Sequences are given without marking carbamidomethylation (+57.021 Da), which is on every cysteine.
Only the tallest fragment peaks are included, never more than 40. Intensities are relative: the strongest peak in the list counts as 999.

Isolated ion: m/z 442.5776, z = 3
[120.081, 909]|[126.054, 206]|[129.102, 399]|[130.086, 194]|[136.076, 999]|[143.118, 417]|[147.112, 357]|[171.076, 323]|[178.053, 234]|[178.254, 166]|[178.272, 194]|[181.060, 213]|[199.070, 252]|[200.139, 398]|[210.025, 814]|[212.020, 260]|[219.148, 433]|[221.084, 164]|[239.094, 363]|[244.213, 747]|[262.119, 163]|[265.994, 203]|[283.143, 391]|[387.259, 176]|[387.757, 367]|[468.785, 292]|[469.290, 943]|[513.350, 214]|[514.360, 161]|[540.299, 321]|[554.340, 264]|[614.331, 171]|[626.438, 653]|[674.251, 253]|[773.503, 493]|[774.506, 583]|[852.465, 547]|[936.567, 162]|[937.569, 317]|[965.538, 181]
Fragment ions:
* 147.112 = y1
* 852.465 = y7
* 965.538 = y8
* 540.299 = y9++
* 129.102 = y1-H2O
* 130.086 = y1-NH3
* 219.148 = a2
* 120.081 = Imm-F
ID: VFNIVDRFTSK
Posterior probability: 90%
Alternative assignments: none
Modified residues: none; Formula: C61H96N16O17; Mass error: -2.2 ppm; Backbone bonds with an ion: 4 of 10; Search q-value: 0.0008; Species: Mus musculus

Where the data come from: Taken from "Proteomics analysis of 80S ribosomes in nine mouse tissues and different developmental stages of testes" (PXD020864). The biological source of the sample is Mus musculus. Sample conditions: material: liver; time: adult; extract: 80S ribosome (monosome) proteins. For digestion, trypsin was used. Spectra were recorded on Orbitrap Fusion Lumos using HCD fragmentation.